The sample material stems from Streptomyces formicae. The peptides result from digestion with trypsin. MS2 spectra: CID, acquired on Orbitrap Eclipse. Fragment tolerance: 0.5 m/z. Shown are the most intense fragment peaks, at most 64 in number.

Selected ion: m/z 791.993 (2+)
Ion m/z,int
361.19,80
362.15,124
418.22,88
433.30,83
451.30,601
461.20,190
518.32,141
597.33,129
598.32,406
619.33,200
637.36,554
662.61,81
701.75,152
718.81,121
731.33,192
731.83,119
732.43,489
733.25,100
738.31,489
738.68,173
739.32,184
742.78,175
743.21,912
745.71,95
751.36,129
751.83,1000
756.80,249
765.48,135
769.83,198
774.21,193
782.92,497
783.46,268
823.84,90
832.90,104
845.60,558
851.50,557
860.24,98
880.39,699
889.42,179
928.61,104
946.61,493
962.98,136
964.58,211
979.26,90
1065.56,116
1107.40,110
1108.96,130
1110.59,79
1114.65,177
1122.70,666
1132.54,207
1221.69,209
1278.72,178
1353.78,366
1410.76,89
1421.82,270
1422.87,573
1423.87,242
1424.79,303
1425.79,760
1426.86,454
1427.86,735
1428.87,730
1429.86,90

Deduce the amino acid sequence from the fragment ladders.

Neutral precursor mass: 1581.971 Da, from m/z 791.993 at charge 2+.

The y series is read from the C-terminus and starts from water plus a proton (19.018):
y1 451.30: +432.28 = K(+304.21)
y2 637.36: +186.06 = W
y3 738.31: +100.95 = T
y4 851.50: +113.19 = L/I
y5 964.58: +113.08 = L/I
y6 1065.56: +100.98 = T
y7 1122.70: +57.14 = G
y8 1221.69: +98.99 = V
Intact peptide (MH+) less the final y ion: 361.29 = G with the terminal +304.21

The b ladder begins at 1.007 (a proton) and is read from the N-terminus:
b1 362.15: +361.14 = G with the terminal +304.21
b2 461.20: +99.05 = V
b3 518.32: +57.12 = G
b5 732.43: +214.11 = a mass that would fit D + V, or L/I + T
b6 845.60: +113.17 = L/I
b7 946.61: +101.01 = T
b8 1132.54: +185.93 = W
End of the b ladder to MH+ - H2O: 432.43 = K(+304.21)

With a calculated mass of 1581.974 Da, [+304.2071]-GVGTLLTWK[+304.2071] is the matched peptide. Note that the steps do not separate L from I.

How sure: very strong
Identified fragments:
y7 1122.70
y1 451.30
b6 845.60
y4 851.50
y2 637.36
prec-H2O++ 782.92
b7 946.61
b5 732.43
y3 738.31
y5 964.58
y8 1221.69
b8 1132.54
b4 or y2-H2O 619.33
b2 461.20
b8-H2O 1114.65
b3 518.32
b1 362.15
y6 1065.56
b7-H2O 928.61
b5 13C 733.25
a2 or y1-H2O 433.30